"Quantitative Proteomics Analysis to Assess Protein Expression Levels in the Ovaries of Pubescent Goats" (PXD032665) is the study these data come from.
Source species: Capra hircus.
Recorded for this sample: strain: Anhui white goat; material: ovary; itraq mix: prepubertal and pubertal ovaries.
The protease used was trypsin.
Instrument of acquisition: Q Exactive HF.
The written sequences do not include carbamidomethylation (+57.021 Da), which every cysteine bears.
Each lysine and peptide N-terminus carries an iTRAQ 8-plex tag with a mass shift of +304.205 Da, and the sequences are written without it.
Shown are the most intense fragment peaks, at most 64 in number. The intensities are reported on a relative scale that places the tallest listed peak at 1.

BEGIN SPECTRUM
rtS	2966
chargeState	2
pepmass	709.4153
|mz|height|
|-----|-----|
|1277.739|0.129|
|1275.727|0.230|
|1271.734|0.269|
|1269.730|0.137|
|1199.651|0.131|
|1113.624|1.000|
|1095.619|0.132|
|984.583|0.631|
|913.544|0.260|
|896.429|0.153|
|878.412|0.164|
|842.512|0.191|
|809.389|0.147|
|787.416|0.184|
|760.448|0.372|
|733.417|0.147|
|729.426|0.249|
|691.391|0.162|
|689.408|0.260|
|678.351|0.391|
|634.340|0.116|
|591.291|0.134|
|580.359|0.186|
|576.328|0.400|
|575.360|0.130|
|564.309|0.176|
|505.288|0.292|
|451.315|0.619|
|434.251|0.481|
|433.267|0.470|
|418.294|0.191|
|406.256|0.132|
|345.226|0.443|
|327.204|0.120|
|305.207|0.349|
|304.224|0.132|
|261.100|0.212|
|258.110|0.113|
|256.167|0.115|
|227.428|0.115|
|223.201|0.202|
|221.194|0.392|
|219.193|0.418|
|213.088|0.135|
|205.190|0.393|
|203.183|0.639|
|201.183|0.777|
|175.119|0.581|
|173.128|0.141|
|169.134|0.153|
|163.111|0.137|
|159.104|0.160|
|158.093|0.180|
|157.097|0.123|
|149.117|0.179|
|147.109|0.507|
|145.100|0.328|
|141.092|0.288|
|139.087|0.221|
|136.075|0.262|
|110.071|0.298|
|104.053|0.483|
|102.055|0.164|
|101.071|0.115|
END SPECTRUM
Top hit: EAALALAEGLR, 99%
Molecular formula: C55[13C]7H108N17[15N]O19 | Monoisotopic mass: 1416.8243 Da | Mass error: -5.8 ppm | Share of listed intensity explained: 28% | Bonds covered: 7 of 10 | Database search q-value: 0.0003
Fragment matches:
984.583 → y10
175.119 → y1
434.251 → b1
345.226 → y3
576.328 → b3
760.448 → b5
505.288 → b2
689.408 → b4
913.544 → y9
729.426 → y7
842.512 → y8
158.093 → y1-17
102.055 → E immonium
406.256 → a1
327.204 → internal AALA
256.167 → internal AAL
258.110 → internal AEG